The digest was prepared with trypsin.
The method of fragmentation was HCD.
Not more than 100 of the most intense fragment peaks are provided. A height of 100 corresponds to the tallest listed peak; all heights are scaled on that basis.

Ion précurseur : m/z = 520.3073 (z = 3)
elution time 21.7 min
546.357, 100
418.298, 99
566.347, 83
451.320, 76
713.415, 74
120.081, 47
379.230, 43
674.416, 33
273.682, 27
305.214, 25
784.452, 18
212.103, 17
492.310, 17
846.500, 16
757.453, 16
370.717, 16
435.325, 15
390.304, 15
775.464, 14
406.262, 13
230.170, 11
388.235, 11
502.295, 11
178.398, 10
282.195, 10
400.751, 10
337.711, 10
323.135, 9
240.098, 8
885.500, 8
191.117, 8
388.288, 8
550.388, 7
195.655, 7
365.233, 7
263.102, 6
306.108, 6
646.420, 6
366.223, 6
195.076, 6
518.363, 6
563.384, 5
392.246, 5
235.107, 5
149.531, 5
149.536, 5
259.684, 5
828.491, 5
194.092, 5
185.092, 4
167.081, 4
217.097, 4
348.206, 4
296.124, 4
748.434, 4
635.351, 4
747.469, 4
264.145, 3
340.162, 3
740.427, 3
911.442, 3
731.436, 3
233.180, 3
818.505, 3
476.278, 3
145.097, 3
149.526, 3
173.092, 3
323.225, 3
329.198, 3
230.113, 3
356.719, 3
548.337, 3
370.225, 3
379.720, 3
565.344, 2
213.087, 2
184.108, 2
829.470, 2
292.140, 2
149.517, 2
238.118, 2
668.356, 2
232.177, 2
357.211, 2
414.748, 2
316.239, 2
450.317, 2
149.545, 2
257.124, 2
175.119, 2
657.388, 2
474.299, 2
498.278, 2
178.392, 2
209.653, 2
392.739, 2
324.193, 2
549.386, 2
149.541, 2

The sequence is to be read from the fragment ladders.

For the precursor at m/z 520.3073 in charge state 3+, the neutral mass is 1557.900 Da.

y series from the C-terminal end, starting value H2O + H+ (19.018):
y1 451.320: +432.302 = K(+304.21)
y2 566.347: +115.027 = D
y3 713.415: +147.068 = F
y4 784.452: +71.037 = A
y5 885.500: +101.048 = T
Gap between the last y ion and the whole peptide (MH+): 673.41 = unidentified residues

The b-ion series, read from the N-terminus, with a start of 1.007 (one proton):
b1 418.298: +417.291 = L/I with the terminal +304.21
b2 546.357: +128.059 = Q
b3 674.416: +128.059 = Q
b4 775.464: +101.048 = T
b5 846.500: +71.036 = A
Remainder from the last b ion to MH+ minus water: 694.40 = unidentified residues

(+304.21)-LQQTAFDK(+304.21), calculated mass 1557.901 Da, is the peptide that was matched. The masses do not tell L from I, so that choice is not read from the ladders.

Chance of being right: 99%
Marked peaks: 120.081 (imm. F), 145.097 (internal TA-28), 173.092 (internal TA), 212.103 (internal QT-18), 230.113 (internal QT), 235.107 (internal FD-28), 257.124 (internal QQ), 263.102 (internal FD), 305.214 (cleaved tag), 348.206 (y(3)-18^2), 357.211 (y(3)^2), 390.304 (a(1)), 418.298 (b(1)), 451.320 (y(1)), 498.278 (y(6)-18^2), 518.363 (a(2)), 546.357 (b(2)), 548.337 (y(2)-18), 566.347 (y(2)), 646.420 (a(3)), 657.388 (b(3)-17), 674.416 (b(3)), 713.415 (y(3)), 747.469 (a(4)), 757.453 (b(4)-18), 775.464 (b(4)), 784.452 (y(4)), 818.505 (a(5)), 828.491 (b(5)-18), 829.470 (b(5)-17), 846.500 (b(5)), 885.500 (y(5))